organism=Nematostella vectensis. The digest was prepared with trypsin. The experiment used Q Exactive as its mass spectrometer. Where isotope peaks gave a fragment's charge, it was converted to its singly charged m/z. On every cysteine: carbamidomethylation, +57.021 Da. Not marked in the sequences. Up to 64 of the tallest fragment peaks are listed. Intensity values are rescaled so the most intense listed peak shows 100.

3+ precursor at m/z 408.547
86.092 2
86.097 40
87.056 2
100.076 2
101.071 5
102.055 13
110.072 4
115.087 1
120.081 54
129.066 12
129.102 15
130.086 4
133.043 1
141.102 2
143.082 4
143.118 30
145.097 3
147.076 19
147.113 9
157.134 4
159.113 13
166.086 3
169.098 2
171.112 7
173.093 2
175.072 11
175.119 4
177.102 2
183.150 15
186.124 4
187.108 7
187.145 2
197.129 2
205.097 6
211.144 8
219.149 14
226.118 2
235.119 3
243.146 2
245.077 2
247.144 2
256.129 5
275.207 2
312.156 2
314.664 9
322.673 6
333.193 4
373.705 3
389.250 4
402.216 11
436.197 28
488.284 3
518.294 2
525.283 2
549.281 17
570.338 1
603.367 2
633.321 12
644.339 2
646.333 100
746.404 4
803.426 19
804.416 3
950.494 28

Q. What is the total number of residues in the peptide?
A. A total of 11 residues.

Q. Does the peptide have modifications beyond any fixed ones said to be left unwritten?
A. The answer is no.

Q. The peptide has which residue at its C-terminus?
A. The residue is lysine (K).

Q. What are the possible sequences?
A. SSVFGLDENKK - 0.99

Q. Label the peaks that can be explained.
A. 147.11 [y1], 275.21 [y2], 389.25 [y3], 518.29 [y4], 633.32 [y5], 746.40 [y6], 373.71 [y6^2], 803.43 [y7], 402.22 [y7^2], 950.49 [y8], 525.28 [y9^2], 175.07 [b2], 129.10 [y1-H2O], 130.09 [y1-NH3], 256.13 [b3-H2O], 147.08 [a2], 86.10 [imm. L/I], 87.06 [imm. N], 102.06 [imm. E], 120.08 [imm. F]